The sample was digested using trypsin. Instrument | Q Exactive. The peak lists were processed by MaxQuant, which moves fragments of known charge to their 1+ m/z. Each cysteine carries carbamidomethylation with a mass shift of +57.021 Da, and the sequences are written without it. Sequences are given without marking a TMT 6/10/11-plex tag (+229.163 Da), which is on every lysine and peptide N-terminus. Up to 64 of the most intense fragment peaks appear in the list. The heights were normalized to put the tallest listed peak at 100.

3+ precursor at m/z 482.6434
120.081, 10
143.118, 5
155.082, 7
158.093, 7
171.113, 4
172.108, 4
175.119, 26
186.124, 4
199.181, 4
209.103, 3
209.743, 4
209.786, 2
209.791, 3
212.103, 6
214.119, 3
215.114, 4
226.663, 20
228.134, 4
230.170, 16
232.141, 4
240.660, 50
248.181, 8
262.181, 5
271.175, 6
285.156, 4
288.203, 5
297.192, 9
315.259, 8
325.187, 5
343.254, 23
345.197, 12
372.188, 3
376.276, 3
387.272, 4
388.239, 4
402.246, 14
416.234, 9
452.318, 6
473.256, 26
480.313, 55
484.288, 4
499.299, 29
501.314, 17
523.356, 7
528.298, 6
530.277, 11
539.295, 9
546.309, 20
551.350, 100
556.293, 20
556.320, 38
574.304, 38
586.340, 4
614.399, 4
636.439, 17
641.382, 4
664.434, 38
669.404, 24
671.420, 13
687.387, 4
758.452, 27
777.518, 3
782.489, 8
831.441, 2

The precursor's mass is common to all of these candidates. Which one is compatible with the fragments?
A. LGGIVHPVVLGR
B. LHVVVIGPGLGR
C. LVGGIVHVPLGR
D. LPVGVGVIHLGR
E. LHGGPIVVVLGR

Choice B (LHVVVIGPGLGR). b and y ions matched: 4 for A, 11 for B, 5 for C, 4 for D and 6 for E.

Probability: 0.99
Marked peaks: internal IG-CO 143.118; internal GP 155.082; y_1-NH3 158.093; internal IG 171.113; y_1 175.119; internal GPG 212.103; y_2-NH3 215.114; internal GLG 228.134; whole tag 230.170; y_2 232.141; b_2++ 240.660; a_1 315.259; internal IGPG 325.187; b_1 343.254; y_4 402.246; a_2 452.318; b_2 480.313; y_5 499.299; y_6-NH3 539.295; b_9++ 551.350; y_6 556.320; y_7 669.404; b_5 777.518